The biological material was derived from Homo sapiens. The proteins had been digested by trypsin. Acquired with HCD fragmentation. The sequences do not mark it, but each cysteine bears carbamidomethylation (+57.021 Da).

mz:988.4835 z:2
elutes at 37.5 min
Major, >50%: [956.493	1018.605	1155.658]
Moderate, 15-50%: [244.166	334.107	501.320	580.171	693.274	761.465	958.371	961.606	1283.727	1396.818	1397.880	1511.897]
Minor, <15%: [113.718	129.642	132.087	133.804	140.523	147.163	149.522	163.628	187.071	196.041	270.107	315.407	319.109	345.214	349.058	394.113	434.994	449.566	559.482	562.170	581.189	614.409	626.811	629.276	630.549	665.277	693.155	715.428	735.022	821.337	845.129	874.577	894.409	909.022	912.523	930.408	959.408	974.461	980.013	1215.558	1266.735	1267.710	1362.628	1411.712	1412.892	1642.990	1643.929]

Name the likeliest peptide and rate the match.
GEM[Oxidation]MDLQHGSLFLRTPK - very likely

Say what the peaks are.
mz,ion
187.071,b2
244.166,y2
270.107,b3-CH4SO
334.107,b3
345.214,y3
394.113,int M[Oxidation]MD
501.320,y4
562.170,b5-H2O
580.171,b5
614.409,y5
761.465,y6
956.493,precursor-CH4SO^2+
958.371,b8
1018.605,y9
1155.658,y10
1283.727,y11
1396.818,y12

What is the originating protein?
L-lactate dehydrogenase A chain (LDHA, P00338), residues 60 to 76.

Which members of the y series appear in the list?
y2, y3, y4, y5, y6, y9, y10, y11 and y12.

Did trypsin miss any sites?
Yes, 1; the enzyme did not cut after R14.

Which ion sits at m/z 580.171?
The ion b5 accounts for m/z 580.171: the first 5 residues (GEMMD), charge 1+.